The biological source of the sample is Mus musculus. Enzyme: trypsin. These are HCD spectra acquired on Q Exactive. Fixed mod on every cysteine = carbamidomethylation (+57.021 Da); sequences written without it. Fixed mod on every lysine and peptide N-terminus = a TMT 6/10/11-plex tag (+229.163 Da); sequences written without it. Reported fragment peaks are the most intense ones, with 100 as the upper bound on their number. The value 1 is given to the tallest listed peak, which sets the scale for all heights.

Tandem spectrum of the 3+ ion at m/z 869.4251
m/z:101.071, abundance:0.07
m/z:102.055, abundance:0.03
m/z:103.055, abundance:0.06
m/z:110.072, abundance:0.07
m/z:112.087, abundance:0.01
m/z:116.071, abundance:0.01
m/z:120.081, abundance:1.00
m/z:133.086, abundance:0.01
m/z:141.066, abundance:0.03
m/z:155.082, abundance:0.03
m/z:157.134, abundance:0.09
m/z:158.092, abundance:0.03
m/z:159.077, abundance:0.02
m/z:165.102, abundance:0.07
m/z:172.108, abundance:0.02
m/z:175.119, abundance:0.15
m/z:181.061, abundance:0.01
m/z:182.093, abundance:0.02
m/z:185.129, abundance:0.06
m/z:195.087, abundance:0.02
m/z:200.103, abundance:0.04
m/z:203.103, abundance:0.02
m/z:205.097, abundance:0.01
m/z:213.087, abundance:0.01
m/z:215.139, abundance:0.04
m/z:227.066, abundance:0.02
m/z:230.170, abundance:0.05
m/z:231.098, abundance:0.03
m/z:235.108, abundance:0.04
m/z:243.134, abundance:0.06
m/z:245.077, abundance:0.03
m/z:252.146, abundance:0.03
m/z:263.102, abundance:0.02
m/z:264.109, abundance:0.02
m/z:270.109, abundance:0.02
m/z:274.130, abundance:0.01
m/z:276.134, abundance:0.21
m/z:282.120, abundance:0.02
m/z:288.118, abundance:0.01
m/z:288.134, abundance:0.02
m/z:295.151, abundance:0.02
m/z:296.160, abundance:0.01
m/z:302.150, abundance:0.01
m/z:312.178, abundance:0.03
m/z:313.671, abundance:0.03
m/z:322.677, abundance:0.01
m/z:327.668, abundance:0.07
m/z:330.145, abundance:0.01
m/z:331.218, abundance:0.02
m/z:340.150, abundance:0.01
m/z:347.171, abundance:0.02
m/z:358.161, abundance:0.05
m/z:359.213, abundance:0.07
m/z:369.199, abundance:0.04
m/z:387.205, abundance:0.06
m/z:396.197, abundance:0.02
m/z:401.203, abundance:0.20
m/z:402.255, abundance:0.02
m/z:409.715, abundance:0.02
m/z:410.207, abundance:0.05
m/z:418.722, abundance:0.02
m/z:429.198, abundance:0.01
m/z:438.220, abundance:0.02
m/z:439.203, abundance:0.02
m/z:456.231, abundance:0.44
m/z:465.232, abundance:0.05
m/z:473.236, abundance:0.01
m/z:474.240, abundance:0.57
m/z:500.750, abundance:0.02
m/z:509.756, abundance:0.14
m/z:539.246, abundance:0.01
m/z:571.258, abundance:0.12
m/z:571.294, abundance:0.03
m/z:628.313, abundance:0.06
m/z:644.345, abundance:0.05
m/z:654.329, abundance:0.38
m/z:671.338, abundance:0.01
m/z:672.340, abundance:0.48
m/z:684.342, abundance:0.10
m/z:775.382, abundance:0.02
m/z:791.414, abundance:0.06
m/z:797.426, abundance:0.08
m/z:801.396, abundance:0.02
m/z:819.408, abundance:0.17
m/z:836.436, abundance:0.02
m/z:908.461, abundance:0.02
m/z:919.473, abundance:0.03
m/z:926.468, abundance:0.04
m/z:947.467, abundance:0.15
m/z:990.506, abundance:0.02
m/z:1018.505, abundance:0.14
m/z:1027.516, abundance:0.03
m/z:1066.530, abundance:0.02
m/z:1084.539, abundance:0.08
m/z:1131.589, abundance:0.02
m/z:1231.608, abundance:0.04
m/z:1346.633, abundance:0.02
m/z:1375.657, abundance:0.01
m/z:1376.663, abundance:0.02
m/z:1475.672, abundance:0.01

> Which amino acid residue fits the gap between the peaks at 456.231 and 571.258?
Subtraction gives 115.027, which matches the residue mass of aspartate (D) (115.027).

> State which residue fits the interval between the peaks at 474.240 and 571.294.
A gap of 97.054 fits proline (P), residue mass 97.053.

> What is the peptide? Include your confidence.
EDPTFQALEDFGTELIDSGHR - confident

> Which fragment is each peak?
ion	m/z
imm Q	101.07
imm E	102.06
imm H	110.07
imm R-NH3	112.09
imm F	120.08
internal GT-H2O	141.07
internal AL-CO	157.13
y1-NH3	158.09
internal GT	159.08
internal QA-CO	172.11
y1	175.12
internal AL	185.13
internal GH	195.09
internal QA	200.10
internal TE-CO	203.10
internal FG	205.10
internal DP	213.09
internal LE-CO	215.14
internal ED-H2O	227.07
tag ion	230.17
internal TE	231.10
internal DF-CO	235.11
internal LE	243.13
internal ED	245.08
internal DF	263.10
internal SGH-H2O	264.11
internal GTE-H2O	270.11
internal FQ	276.13
internal SGH	282.12
internal GTE	288.12
y2-NH3	295.15
y2	312.18
a1	331.22
internal LED-H2O	340.15
internal FQA	347.17
internal LED	358.16
b1	359.21
y3	369.20
internal GTEL	401.20
internal ALED	429.20
y4-H2O	438.22
y4-NH3	439.20
y4	456.23
b2	474.24
y5	571.26
b3	571.29
a4	644.35
b4-H2O	654.33
b4	672.34
y6	684.34
a5	791.41
y7	797.43
b5-H2O	801.40
b5	819.41
y8-H2O	908.46
a6	919.47
y8	926.47
b6	947.47
a7	990.51
b7	1018.51
y9	1027.52
y10-H2O	1066.53
y10	1084.54
b8	1131.59
y11	1231.61
y12	1346.63
b10	1375.66
b10 isotope	1376.66
y13	1475.67

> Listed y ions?
y1, y2, y3, y4, y5, y6, y7, y8, y9, y10, y11, y12 and y13.

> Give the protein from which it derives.
Spectrin alpha chain, erythrocytic 1 (Spta1, P08032), residues 1339 to 1359.

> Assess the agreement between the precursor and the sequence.
Calculation gives m/z 869.4239, hence an error of +1.4 ppm.

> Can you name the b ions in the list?
b1, b2, b3, b4, b5, b6, b7, b8 and b10.